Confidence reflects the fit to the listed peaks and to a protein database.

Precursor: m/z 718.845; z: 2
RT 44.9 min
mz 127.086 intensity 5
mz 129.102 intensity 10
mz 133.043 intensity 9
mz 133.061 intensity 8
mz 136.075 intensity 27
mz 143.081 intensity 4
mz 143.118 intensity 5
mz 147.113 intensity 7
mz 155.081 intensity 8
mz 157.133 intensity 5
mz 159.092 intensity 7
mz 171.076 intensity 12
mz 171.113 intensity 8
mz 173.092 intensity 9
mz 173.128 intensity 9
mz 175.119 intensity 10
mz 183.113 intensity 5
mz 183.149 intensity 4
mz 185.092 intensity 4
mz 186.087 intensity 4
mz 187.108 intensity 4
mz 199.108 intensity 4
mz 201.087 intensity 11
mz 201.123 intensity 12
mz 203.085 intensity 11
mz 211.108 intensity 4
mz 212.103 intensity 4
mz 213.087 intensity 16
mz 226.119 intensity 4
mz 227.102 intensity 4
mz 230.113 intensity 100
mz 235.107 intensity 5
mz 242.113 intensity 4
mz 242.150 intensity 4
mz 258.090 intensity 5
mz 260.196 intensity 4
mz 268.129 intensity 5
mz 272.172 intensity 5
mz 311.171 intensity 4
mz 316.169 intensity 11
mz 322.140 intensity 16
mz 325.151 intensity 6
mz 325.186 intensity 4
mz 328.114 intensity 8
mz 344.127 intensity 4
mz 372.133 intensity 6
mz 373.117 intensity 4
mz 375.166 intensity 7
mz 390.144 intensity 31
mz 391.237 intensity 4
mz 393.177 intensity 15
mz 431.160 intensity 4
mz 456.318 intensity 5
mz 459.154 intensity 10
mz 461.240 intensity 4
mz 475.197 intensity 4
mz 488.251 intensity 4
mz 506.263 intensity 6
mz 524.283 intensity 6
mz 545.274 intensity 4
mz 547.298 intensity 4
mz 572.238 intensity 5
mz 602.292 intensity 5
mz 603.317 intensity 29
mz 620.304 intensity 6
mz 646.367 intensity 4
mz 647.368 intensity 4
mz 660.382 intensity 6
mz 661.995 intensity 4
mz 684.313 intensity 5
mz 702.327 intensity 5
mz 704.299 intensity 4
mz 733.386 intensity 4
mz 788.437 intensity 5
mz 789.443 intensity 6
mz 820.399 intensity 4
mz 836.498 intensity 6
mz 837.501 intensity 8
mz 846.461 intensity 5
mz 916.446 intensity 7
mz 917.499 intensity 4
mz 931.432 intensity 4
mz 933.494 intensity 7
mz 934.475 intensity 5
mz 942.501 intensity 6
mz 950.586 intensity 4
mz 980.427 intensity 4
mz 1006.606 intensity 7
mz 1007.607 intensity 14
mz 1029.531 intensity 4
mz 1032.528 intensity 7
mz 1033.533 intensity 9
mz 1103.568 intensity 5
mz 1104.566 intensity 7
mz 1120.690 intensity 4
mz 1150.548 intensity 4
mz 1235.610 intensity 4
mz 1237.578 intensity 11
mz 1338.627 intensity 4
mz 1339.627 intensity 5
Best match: SAYALGGLGSGIC[+57.0215]PN
Reliability: 99%
Other candidates: none
Modifications: carbamidomethylation on C13; Elemental formula: C61H97N17O21S; Precursor neutral mass: 1435.675 Da
Identified fragments: {"133.043": "imm(C(cam))", "133.061": "y1", "136.075": "imm(Y)", "212.103": "y2-H2O", "213.087": "y2-NH3", "230.113": "y2", "242.150": "internal ALG", "322.140": "b3", "372.133": "y3-H2O", "373.117": "y3-NH3", "375.166": "b4-H2O", "390.144": "y3", "393.177": "b4", "488.251": "b5-H2O", "506.263": "b5", "545.274": "b6-H2O", "602.292": "b7-H2O", "620.304": "b7", "704.299": "y7", "733.386": "b8", "916.446": "b11-H2O", "931.432": "y10", "1029.531": "b12-H2O"}

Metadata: The sample analysed here came from Homo sapiens. enzyme=trypsin. MS/MS on Orbitrap Fusion Lumos, fragmentation by HCD.